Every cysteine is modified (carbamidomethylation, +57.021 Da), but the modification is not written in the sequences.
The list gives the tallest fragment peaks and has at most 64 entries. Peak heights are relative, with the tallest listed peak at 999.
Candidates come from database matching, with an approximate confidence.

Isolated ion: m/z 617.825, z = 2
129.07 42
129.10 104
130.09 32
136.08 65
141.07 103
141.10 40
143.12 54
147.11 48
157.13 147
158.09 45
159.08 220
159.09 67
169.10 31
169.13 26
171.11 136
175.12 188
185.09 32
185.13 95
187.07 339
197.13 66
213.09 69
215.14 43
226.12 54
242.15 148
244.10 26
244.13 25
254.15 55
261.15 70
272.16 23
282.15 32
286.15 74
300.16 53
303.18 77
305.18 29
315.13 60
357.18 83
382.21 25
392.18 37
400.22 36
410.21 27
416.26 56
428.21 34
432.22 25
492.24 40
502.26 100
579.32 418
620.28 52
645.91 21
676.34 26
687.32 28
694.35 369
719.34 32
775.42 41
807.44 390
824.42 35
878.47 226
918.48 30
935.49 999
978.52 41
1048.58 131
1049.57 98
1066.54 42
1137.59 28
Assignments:
ion	m/z
internal-GA	129.07
immonium Y	136.08
internal-IG-CO	143.12
internal-AL-CO	157.13
y1-NH3	158.09
a2	159.08
internal-IG	171.11
y1	175.12
internal-AL	185.13
b2	187.07
internal-LQ	242.15
a3	272.16
b3-H2O	282.15
y2-NH3	286.15
b3	300.16
y2	303.18
b4	357.18
internal-LDY	392.18
y3	416.26
b5	428.21
y4	579.32
y5-H2O	676.34
y5	694.35
y6	807.44
y7	878.47
y8	935.49
y9	1048.58
Top candidate: GEIGALDYLQR
Estimated confidence: 99%
Modified residues: none; Molecular formula: C54H87N15O18; Intensity explained: 73%; Cleavages seen: 9 of 10; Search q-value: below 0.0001; Protein match: 5-methyltetrahydropteroyltriglutamate--homocysteine methyltransferase (metE, Q1LEK0); Position in protein: 457-467; Measured neutral mass: 1233.635 Da; Order not shown by the fragments: G1-E2

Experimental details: Derived from Cupriavidus metallidurans CH34. The protease used was trypsin. Instrument: Orbitrap Exploris 480; fragmentation: HCD.